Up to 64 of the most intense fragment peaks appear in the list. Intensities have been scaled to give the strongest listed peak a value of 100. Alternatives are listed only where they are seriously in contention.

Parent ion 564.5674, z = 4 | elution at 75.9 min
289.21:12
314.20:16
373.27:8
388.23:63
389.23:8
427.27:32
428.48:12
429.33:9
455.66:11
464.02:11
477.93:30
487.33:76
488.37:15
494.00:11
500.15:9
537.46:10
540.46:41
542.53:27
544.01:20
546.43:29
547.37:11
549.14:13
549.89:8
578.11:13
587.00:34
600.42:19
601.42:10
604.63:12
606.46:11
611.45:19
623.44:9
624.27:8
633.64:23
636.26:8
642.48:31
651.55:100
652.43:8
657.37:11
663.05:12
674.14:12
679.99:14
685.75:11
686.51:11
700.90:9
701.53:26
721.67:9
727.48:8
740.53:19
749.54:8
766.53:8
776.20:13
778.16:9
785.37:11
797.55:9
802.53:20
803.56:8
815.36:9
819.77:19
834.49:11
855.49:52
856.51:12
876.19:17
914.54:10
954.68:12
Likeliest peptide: SLLIIAEDVEGEALTTLVVNR [very strong]
Modified residues: none
Precursor mass error: -0.7 ppm
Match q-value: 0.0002
Observed mass: 2254.240 Da
Order not shown by the fragments: S1-L3, G11-E12, A13-L14, N20-R21
Labelled peaks:
289.21	y2
314.20	b3
388.23	y3
389.23	y3 M+1
427.27	b4
477.93	b9 2+
487.33	y4
488.37	y4 M+1
494.00	y9 2+
540.46	b5
542.53	b10 2+
587.00	y11 2+
600.42	y5
601.42	y5 M+1
611.45	b6
651.55	y12 2+
700.90	y13 2+
701.53	y6
727.48	b14 2+
740.53	b7
749.54	y14-H2O 2+
778.16	b15 2+
802.53	y7
803.56	y7 M+1
855.49	b8
856.51	b8 M+1
876.19	b17-H2O 2+

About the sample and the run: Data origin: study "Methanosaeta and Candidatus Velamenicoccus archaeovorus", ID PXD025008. Sample details: run type: fraction series; organism: Methanosaeta and Candidatus Velamenicoccus archaeovorus (enrichment culture); material: cells; medium: methanogenic medium with limonene as carbon source; extract: 10 000 S pellet (10kS cells); fraction: gel slice 04. Digested with trypsin. Instrument: LTQ Orbitrap Velos; fragmentation: CID. Fragment masses are of low resolution, good to about 0.5 m/z.